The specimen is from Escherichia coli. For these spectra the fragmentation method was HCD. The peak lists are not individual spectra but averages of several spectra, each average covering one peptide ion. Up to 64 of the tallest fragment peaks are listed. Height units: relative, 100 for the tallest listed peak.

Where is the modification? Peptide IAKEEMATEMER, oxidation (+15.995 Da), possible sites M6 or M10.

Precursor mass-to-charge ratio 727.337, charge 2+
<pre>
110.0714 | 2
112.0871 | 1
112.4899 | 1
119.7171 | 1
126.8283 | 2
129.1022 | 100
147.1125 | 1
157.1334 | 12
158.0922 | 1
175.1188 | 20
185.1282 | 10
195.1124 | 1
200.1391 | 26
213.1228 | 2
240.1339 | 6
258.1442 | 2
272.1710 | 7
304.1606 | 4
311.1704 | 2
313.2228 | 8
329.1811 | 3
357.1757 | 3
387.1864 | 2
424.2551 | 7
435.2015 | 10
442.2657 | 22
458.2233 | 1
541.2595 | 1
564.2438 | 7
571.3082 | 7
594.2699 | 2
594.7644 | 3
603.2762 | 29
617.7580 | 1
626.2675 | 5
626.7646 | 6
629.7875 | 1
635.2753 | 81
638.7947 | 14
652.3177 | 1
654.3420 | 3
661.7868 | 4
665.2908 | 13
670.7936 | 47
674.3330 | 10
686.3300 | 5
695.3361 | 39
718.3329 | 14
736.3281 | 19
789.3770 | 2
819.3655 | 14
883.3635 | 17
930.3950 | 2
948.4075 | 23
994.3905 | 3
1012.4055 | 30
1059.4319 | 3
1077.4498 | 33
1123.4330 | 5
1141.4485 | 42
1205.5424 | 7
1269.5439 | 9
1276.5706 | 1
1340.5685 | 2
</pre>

Ion evidence (y3 at 435.2015, y5 at 665.2908 and y6 at 736.3281) fits M6, not M10. Position of the modification: M6. Written out: IAKEEM[Oxidation]ATEMER.

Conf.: 0.99
Assignments:
112.0871: imm R-NH3
157.1334: a2
158.0922: y1-NH3
175.1188: y1
185.1282: b2
200.1391: int AK
240.1339: int KE-H2O
258.1442: int KE
304.1606: y2
311.1704: int AKE-H2O
313.2228: b3
329.1811: int AKE
387.1864: int KEE
424.2551: b4-H2O
435.2015: y3
442.2657: b4
458.2233: int AKEE
564.2438: y4
571.3082: b5
603.2762: y10-CH4SO²⁺
626.2675: y10-H2O²⁺
626.7646: y10-NH3²⁺
635.2753: y10²⁺
638.7947: y11-CH4SO²⁺
654.3420: b6-CH4SO
661.7868: y11-H2O²⁺
665.2908: y5
670.7936: y11²⁺
695.3361: parent-CH4SO²⁺
736.3281: y6
789.3770: b7
819.3655: y7-CH4SO
883.3635: y7
948.4075: y8-CH4SO
994.3905: y8-H2O
1012.4055: y8
1077.4498: y9-CH4SO
1123.4330: y9-H2O
1141.4485: y9
1205.5424: y10-CH4SO
1269.5439: y10
1276.5706: y11-CH4SO
1340.5685: y11